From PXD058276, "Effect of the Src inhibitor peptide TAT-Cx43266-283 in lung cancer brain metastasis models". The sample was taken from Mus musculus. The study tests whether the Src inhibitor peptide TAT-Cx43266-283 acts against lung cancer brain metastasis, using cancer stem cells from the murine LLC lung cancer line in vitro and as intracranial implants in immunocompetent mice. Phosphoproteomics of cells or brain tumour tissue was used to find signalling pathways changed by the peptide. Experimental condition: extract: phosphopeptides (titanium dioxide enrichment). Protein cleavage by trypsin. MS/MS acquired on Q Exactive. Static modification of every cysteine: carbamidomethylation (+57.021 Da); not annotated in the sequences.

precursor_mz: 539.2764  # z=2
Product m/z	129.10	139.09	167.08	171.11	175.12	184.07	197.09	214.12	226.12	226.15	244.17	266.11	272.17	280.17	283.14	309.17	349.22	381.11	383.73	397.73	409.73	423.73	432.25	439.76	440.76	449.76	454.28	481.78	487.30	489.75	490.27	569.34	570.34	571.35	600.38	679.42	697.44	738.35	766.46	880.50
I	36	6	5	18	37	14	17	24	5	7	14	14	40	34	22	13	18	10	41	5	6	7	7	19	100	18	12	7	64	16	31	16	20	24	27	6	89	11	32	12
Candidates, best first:
  VNS[Phospho]PLSRPK, probability 0.99
Mods: phosphorylation on S3; Calculated monoisotopic mass: 1076.5380 Da; Precursor error: +0.3 ppm; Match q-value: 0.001; Taxon: Mus musculus
Annotated peaks:
129.10  y1-H2O+
197.09  b2-NH3+
214.12  b2+
226.15  y2-H2O+
244.17  y2+
283.14  b3-H3PO4+
349.22  y6++
381.11  b3+
383.73  y7-H3PO4++
440.76  y8-H3PO4++
454.28  internal PLSR
487.30  y4+
489.75  y8++
600.38  y5+
679.42  y6-H2O+
697.44  y6+
766.46  y7-H3PO4+
880.50  y8-H3PO4+